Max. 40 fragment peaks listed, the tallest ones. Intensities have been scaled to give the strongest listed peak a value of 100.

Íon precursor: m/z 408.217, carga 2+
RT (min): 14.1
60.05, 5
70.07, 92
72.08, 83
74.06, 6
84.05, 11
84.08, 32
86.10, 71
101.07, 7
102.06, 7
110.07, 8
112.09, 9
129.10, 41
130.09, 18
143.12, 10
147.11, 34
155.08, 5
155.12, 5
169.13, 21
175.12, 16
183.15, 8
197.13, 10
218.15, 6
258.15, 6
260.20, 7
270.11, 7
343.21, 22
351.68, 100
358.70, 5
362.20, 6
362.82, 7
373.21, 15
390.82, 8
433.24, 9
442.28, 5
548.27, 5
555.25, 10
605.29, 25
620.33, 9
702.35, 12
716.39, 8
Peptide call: LPGDASQK
Conf.: very strong
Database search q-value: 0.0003
Ion assignments: 60.05 imm(S), 70.07 imm(P), 84.05 imm(Q-NH3), 84.08 imm(K-NH3), 86.10 imm(L/I), 101.07 imm(Q), 129.10 y1-H2O, 130.09 y1-NH3, 147.11 y1, 155.08 int. PG, 183.15 a2, 258.15 y2-NH3, 270.11 int. PGD, 351.68 y7 2+, 362.20 y3, 433.24 y4, 548.27 y5, 605.29 y6, 702.35 y7

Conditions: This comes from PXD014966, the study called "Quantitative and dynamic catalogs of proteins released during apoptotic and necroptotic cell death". Sampled organism(s): Homo sapiens. Sample details: time: 7 h; method: label-free. The digesting enzyme was trypsin. Fragmentation type: HCD.